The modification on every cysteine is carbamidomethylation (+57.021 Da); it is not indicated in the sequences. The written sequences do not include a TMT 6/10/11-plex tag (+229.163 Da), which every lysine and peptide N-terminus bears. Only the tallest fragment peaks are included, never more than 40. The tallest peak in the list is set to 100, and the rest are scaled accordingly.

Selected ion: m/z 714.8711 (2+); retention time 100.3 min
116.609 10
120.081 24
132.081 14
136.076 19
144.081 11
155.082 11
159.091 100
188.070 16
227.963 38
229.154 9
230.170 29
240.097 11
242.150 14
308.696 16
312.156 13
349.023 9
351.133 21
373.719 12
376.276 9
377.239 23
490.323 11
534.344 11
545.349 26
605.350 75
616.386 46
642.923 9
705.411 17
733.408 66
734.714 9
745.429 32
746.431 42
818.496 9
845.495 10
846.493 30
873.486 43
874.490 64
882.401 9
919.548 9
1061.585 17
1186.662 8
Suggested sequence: FIDQLTNWY (very high)
Modifications: only the fixed ones | Matched intensity: 44% | From protein: Isoleucine--tRNA ligase, cytoplasmic (IleRS, Q8MSW0) | Location: 742-750 | Species: Drosophila melanogaster | Observed mass: 1427.728 Da | Cleavage: one end was not made by the enzyme
Labelled peaks: 120.081 [immonium F]; 136.076 [immonium Y]; 159.091 [immonium W]; 230.170 [tag ion]; 377.239 [b1]; 490.323 [b2]; 605.350 [b3]; 705.411 [a4]; 733.408 [b4]; 818.496 [a5]; 846.493 [b5]; 1061.585 [b7]

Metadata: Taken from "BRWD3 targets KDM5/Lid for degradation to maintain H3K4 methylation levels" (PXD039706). Species: Drosophila melanogaster. Enzyme: trypsin. Mass spectrometer: Orbitrap Fusion. Fragmentation method: HCD.